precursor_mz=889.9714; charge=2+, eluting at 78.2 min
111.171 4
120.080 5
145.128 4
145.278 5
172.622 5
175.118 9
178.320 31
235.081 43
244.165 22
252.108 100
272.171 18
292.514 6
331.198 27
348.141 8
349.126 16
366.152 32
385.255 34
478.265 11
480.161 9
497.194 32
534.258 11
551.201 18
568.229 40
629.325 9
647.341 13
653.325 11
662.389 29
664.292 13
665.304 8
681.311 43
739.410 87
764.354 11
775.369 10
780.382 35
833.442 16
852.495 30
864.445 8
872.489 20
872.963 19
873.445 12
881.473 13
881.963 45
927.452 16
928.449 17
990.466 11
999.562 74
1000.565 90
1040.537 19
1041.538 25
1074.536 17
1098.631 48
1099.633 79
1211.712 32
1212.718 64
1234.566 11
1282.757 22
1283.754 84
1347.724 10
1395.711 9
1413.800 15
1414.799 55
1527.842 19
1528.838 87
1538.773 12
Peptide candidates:
#1 NHNMALVFLPAADIPR [very strong]
Intensity explained: 55%
Cleavages seen: 11 of 15
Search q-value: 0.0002
Neutral mass: 1777.928 Da
Residues whose order the peaks leave open: N1-H2, P10-D13
Fragment assignments: immonium F (120.080) | y1 (175.118) | b2-17 (235.081) | b2 (252.108) | y2 (272.171) | b3-18 (348.141) | b3-17 (349.126) | b3 (366.152) | y3 (385.255) | b4-17 (480.161) | b4 (497.194) | b5-17 (551.201) | b5 (568.229) | b6-17 (664.292) | b6 (681.311) | y7 (739.410) | b7 (780.382) | y8 (852.495) | b8 (927.452) | b8 isotope (928.449) | y9 (999.562) | y9 isotope (1000.565) | b9 (1040.537) | b9 isotope (1041.538) | y10 (1098.631) | y11 (1211.712) | y12 (1282.757) | y13 (1413.800) | y14 (1527.842)

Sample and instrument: Species in the dataset: Yarrowia lipolytica and Rhodotorula toruloides. Sample conditions: strain: IFO0880; material: cells; method: label-free data-dependent acquisition, Orbitrap Fusion Lumos. Proteolytic enzyme: trypsin. The method of fragmentation was HCD.